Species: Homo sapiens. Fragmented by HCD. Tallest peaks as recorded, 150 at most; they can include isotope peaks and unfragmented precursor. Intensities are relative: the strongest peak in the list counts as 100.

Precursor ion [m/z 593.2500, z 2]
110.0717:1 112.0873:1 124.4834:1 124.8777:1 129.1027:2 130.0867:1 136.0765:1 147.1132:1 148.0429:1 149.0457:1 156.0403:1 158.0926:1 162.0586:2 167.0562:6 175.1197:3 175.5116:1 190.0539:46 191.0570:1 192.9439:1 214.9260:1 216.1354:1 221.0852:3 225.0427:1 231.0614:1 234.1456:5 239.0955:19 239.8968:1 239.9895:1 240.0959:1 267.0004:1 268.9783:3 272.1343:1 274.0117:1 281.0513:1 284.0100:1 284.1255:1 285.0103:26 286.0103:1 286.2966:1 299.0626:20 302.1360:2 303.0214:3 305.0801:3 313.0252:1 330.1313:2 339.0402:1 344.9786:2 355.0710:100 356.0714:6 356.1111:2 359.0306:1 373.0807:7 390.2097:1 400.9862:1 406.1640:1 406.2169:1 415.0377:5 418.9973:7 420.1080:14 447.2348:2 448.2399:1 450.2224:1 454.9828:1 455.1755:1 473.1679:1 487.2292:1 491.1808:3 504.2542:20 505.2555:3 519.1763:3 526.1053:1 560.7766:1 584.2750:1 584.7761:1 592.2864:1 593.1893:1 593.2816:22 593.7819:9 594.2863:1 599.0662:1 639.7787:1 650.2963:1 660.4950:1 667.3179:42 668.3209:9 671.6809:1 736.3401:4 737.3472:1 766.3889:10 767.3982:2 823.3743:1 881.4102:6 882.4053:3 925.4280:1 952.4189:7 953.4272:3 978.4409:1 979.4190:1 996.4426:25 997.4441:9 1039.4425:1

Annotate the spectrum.
112.0873 is immonium R-NH3 | 136.0765 is immonium Y | 158.0926 is y1-NH3+ | 162.0586 is a1+ | 175.1197 is y1+ | 190.0539 is b1+ | 191.0570 is b1+ isotope | 231.0614 is internal DD | 272.1343 is y2-NH3+ | 305.0801 is b2+ | 330.1313 is internal DDV | 356.1111 is b3-CH4SO+ | 390.2097 is y3+ | 420.1080 is b3+ | 447.2348 is y4+ | 448.2399 is y4+ isotope | 455.1755 is b4-CH4SO+ | 487.2292 is y5-NH3+ | 491.1808 is a4+ | 504.2542 is y5+ | 505.2555 is y5+ isotope | 519.1763 is b4+ | 650.2963 is y6-NH3+ | 667.3179 is y6+ | 668.3209 is y6+ isotope | 766.3889 is y7+ | 767.3982 is y7+ isotope | 881.4102 is y8+ | 979.4190 is y9-NH3+ | 996.4426 is y9+ | 997.4441 is y9+ isotope

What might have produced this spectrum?
  (+42.01)-M(+15.99)DDVYGGTNR	high, 99%

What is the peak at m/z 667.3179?
The ion observed at m/z 667.3179 is y6+. It represents the last 6 residues (YGGTNR), charge 1+.

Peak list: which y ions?
y1, y3, y4, y5, y6, y7, y8 and y9.

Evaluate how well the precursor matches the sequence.
Theoretical m/z = 593.2457, thus error = +7.3 ppm.

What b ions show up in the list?
b1, b2, b3 and b4.